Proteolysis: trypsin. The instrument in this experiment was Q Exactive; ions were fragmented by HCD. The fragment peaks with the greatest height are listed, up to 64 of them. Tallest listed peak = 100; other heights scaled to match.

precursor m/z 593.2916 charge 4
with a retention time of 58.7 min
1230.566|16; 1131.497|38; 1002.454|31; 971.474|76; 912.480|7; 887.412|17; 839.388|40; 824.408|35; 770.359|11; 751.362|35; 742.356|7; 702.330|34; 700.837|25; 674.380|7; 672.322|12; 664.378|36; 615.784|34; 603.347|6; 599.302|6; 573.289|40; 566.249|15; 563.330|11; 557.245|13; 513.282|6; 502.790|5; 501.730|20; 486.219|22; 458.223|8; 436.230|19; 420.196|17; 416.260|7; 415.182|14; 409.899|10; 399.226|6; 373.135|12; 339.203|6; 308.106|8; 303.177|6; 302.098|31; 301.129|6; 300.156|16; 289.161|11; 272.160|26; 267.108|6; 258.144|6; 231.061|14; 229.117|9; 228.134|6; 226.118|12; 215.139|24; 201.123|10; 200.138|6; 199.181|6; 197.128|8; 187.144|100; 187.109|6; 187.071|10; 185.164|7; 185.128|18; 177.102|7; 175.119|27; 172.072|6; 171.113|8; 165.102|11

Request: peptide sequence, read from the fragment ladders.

The uncharged mass of the precursor at m/z 593.2916 (4+) is 2369.137 Da.

y series (read from the C-terminus; start 19.018, water plus a proton):
y1 175.119: +156.101 = R
y2 289.161: +114.042 = N
y3 436.230: +147.069 = F
y4 573.289: +137.059 = H
y5 702.330: +129.041 = E
y6 839.388: +137.058 = H
y7 1002.454: +163.066 = Y
y8 1131.497: +129.043 = E
y9 1230.566: +99.069 = V
Last y ion to whole peptide (MH+): 1139.58 = a gap, not read here

Take a proton (1.007) as the start and read the b series from the N-terminus:
b2 185.128: +184.121 = possibly A + L/I (order not shown)
b3 300.156: +115.028 = D
b4 415.182: +115.026 = D
b5 486.219: +71.037 = A
b6 599.302: +113.083 = L/I
b8 770.359: +171.057 = possibly G + N (order not shown)

From b 770.359, y 1230.566 and the neutral mass: 370.23 = a gap, not read here

Reading, N- to C-terminus: <gap 184.121>DDAL<gap 171.057><gap 370.23>VEYHEHFNR (unresolved stretches are given as masses). Each L may be isoleucine.

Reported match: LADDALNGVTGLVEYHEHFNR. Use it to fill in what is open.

The gap of 184.121 is LA, calculated 184.121.
The gap of 171.057 is NG, calculated 171.064.
The gap of 370.23 is VTGL, calculated 370.222.
Peptide mass: 2369.140 Da (calculated).

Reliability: near certain
Fragment ions:
171.113 → internal GL
172.072 → internal NG
175.119 → y1
185.128 → b2
187.071 → internal AD
200.138 → internal LN-CO
201.123 → internal VT
228.134 → internal LN
229.117 → internal VE
231.061 → internal DD
258.144 → internal GVT
267.108 → internal HE
272.160 → a3
289.161 → y2
300.156 → b3
301.129 → internal YH
302.098 → internal ADD
373.135 → internal ADDA
399.226 → internal GLVE
415.182 → b4
420.196 → y6 2+
436.230 → y3
458.223 → a5
486.219 → b5
501.730 → y7 2+
557.245 → y8-H2O 2+
566.249 → y8 2+
573.289 → y4
599.302 → b6
615.784 → y9 2+
672.322 → y10 2+
700.837 → y11 2+
702.330 → y5
742.356 → y12-H2O 2+
751.362 → y12 2+
770.359 → b8
839.388 → y6
1002.454 → y7
1131.497 → y8
1230.566 → y9